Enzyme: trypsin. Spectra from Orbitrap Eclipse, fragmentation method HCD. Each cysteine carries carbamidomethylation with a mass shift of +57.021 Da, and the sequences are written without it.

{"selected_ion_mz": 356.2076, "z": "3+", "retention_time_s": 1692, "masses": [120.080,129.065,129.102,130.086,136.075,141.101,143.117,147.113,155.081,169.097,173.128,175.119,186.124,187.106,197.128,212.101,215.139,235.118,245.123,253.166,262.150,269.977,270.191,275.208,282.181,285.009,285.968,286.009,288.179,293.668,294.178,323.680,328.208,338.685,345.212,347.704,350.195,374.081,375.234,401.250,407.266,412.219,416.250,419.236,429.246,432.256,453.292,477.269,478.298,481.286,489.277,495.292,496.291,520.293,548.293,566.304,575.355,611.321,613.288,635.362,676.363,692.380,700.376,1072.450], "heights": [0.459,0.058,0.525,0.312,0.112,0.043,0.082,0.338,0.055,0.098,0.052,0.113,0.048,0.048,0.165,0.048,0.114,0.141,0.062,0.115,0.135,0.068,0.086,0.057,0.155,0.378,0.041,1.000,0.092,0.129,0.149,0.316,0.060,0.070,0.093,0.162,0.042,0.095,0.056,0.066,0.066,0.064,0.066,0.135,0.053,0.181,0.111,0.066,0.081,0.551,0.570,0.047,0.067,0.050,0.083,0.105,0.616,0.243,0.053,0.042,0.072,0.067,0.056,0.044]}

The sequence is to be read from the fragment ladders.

A neutral mass of 1065.601 Da follows from the precursor at m/z 356.2076 with charge 3+.

In the y series, reading runs from the C-terminus and begins at water plus a proton (19.018):
y1 175.119: +156.101 = R
y2 262.150: +87.031 = S
y3 375.234: +113.084 = L/I
y4 432.256: +57.022 = G
y5 489.277: +57.021 = G
y ion 700.376: +211.099 = a gap that may be N + P (this step gives no order)
Last y ion to whole peptide (MH+): 366.23 = a gap, not read here

b series from the N-terminal end, starting value H+ (1.007):
b2 270.191: +269.184 = a gap that may be L/I + R (this step gives no order)
b ion 481.286: +211.095 = a gap that may be N + P (this step gives no order)
b ion 635.362: +154.076 = a gap that may be G + P (this step gives no order)
b ion 692.380: +57.018 = G
(MH+ - H2O) less the final b ion: 356.22 = a gap, not read here

Joining the ladders at b 270.191 and y 700.376: 97.05 = P
Joining the ladders at b 481.286 and y 700.376: 114.05 = a mass that would fit N, or G + G
Joining the ladders at b 481.286 and y 489.277: 97.05 = P

Reading, N- to C-terminus: [269.184 Da]P[114.05 Da]PGGLSR (unresolved stretches are given as masses). I and L are not distinguished.

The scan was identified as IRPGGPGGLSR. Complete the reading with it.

269.184 = IR (calculated 269.185)
114.05 = GG (calculated 114.043)
Calculated mass 1065.604 Da; observed 1065.601 Da.

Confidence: firm
Assignments: y1 (175.119), internal-PGG (212.101), y2-NH3 (245.123), b2-NH3 (253.166), y2 (262.150), b2 (270.191), y6^2 (293.668), y3 (375.234), internal-PGGLS (412.219), y4 (432.256), a5 (453.292), y10^2 (477.269), b5 (481.286), y5 (489.277), b7 (635.362), b8 (692.380), y8 (700.376)